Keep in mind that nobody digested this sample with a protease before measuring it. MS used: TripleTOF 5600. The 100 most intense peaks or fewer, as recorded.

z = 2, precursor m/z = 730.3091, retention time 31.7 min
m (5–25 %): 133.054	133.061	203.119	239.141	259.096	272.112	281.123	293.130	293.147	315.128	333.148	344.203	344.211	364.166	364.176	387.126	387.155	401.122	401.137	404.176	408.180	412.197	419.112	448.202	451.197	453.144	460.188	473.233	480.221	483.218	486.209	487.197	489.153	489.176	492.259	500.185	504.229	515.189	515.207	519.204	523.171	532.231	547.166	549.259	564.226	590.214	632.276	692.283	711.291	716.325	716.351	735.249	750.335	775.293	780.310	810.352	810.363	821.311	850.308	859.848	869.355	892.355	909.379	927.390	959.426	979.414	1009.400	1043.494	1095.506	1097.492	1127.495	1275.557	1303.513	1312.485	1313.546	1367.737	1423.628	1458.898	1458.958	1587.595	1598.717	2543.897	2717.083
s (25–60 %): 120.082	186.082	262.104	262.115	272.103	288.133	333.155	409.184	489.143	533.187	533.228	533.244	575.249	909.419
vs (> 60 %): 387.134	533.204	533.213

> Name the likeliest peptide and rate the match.
  ANFFSASCVPCADQ - 99%

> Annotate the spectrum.
533.204,y5
387.134,internal PCAD
120.082,imm. F
262.104,y2
186.082,b2
333.155,b3
409.184,internal NFF
272.103,internal PCA
909.379,b9-18
419.112,y4-17
333.148,y3
1127.495,b11
927.390,b9
315.128,y3-18
810.352,b8-18
632.276,y6
549.259,b5-18
480.221,b4
515.189,y5-18
1313.546,b13